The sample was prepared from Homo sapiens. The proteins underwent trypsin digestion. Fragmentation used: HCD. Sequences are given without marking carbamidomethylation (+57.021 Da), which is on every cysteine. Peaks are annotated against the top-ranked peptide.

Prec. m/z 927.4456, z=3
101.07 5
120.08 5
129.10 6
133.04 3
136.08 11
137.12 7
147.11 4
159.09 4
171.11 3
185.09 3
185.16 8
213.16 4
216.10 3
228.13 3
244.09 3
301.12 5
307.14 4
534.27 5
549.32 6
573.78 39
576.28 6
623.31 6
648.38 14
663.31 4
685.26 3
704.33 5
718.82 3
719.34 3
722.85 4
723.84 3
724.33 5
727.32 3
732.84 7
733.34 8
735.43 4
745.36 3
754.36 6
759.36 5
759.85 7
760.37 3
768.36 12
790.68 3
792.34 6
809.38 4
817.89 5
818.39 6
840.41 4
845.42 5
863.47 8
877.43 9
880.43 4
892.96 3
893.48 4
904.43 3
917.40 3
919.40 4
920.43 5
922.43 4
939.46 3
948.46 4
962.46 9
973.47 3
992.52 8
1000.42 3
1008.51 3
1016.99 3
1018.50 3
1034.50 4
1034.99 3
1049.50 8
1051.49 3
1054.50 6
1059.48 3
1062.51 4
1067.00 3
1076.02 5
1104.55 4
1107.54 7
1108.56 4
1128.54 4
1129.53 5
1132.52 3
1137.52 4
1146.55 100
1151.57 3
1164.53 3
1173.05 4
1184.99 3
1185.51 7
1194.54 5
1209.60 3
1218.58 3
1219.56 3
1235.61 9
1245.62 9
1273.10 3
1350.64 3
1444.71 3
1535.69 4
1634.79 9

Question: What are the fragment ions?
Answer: y1 at 147.11, y2 at 307.14, y4 at 534.27, y5 at 663.31, y6 at 792.34, y8 at 962.46, y9 at 1049.50, y10 at 1146.55, y10^2+ at 573.78, y11 at 1245.62, y11^2+ at 623.31, y23^2+ at 1173.05, b2 at 171.11, b5 at 549.32, b6 at 648.38, b7 at 735.43, b9 at 863.47, b10 at 992.52, b11 at 1107.54, b12 at 1235.61, b13 at 1350.64, b14^2+ at 704.33, b15^2+ at 732.84, b16 at 1535.69, b16^2+ at 768.36, b17 at 1634.79, b17^2+ at 817.89, y1-H2O at 129.10, y10-H2O at 1128.54, y10-NH3 at 1129.53, y23-NH3^2+ at 1164.53, b12-NH3 at 1218.58, b15-H2O^2+ at 723.84, b15-NH3^2+ at 724.33, b16-H2O^2+ at 759.36, b16-NH3^2+ at 759.85, b17-NH3^2+ at 809.38, int. PS at 185.09, int. LV-CO at 185.16, int. LV at 213.16, int. SGA at 216.10, int. NL at 228.13, int. DQ at 244.09, int. QN[+0.9840]G at 301.12, Q immonium at 101.07, C(cam) immonium at 133.04, b15^2+ M+1 at 733.34, b17^2+ M+1 at 818.39

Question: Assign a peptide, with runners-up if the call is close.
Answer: GLQHLVSGAEDQN[+0.9840]GGAVPSGLEENLCK (high, 95%)

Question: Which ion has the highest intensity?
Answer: Ion: y10. m/z: 1146.55. Corresponds to the last 10 residues (PSGLEENLCK), charge 1+.

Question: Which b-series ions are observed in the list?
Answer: b2, b5, b6, b7, b9, b10, b11, b12, b13, b14, b15, b16 and b17.

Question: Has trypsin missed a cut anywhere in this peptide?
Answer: There are none.